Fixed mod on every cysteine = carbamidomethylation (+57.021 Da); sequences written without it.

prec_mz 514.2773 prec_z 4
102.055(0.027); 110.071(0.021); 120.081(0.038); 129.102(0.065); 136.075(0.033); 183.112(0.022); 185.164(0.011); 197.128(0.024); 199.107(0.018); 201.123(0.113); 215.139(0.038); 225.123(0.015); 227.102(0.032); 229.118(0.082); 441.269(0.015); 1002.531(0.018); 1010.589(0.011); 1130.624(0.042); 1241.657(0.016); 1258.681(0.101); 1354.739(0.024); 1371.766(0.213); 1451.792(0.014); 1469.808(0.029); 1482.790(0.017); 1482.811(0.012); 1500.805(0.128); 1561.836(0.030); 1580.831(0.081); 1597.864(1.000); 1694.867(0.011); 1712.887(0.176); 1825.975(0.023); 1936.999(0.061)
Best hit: VEIDPEIQKIRTAEREQ
Estimated probability: 99%
Modifications: none
Molecular formula: C87H148N26O31
Calculated monoisotopic mass: 2053.0804 Da
Backbone bonds with an ion: 8 of 16
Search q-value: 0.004
From protein: Keratin, type II cytoskeletal 4 (Krt4, P07744)
Residues: 133-149
Taxon: Mus musculus
Measured neutral mass: 2053.080 Da
Fragment assignments: 102.055 E immonium | 199.107 int(PE-CO) | 201.123 a2 | 227.102 int(PE) | 229.118 b2 | 1002.531 y8 | 1130.624 y9 | 1241.657 y10-NH3 | 1258.681 y10 | 1354.739 y11-NH3 | 1371.766 y11 | 1482.811 y12-H2O | 1500.805 y12 | 1580.831 y13-NH3 | 1597.864 y13 | 1694.867 y14-H2O | 1712.887 y14 | 1825.975 y15 | 1936.999 y16-H2O

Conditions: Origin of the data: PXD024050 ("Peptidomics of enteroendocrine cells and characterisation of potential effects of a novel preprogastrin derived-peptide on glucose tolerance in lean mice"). Material from Mus musculus was analysed. Digestion: none; peptides measured without protease treatment. Acquired on Q Exactive.